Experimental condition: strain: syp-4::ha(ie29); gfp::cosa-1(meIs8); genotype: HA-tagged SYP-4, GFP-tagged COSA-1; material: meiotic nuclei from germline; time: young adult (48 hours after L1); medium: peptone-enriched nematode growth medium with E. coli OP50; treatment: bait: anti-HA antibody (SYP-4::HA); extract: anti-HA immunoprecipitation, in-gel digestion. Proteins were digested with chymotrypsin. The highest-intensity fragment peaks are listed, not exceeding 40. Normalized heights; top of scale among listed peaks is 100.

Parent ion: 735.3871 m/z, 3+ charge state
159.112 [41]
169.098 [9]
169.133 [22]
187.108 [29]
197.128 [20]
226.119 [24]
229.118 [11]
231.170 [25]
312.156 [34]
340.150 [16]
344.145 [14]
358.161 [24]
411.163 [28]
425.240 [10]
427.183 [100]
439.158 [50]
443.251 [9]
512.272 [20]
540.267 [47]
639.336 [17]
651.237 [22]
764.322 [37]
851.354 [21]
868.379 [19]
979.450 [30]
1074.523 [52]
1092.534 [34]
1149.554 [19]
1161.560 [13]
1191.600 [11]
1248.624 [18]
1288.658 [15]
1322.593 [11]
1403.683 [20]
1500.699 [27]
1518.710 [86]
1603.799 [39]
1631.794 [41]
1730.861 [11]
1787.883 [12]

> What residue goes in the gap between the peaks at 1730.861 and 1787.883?
It works out to 57.022, which fits glycine (G) (residue mass 57.021).

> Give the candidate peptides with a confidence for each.
DADHPDISKIPVDDIVGVSVL (prob. 99%)

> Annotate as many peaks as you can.
159.112 int(VS-CO) | 169.098 int(VS-H2O) | 169.133 int(PV-CO) | 187.108 int(VS) | 197.128 int(PV) | 229.118 int(DI) | 231.170 y2 | 312.156 int(PVD) | 344.145 int(DDI) | 411.163 a4 | 425.240 int(IPVD) | 427.183 int(PVDD) | 439.158 b4 | 540.267 int(PVDDI) | 639.336 int(PVDDIV) | 651.237 b6 | 764.322 b7 | 851.354 b8 | 979.450 b9 | 1074.523 b10-H2O | 1092.534 b10 | 1288.658 b12 | 1403.683 b13 | 1500.699 b14-H2O | 1518.710 b14 | 1603.799 a15 | 1631.794 b15 | 1730.861 b16 | 1787.883 b17

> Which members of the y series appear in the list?
y2.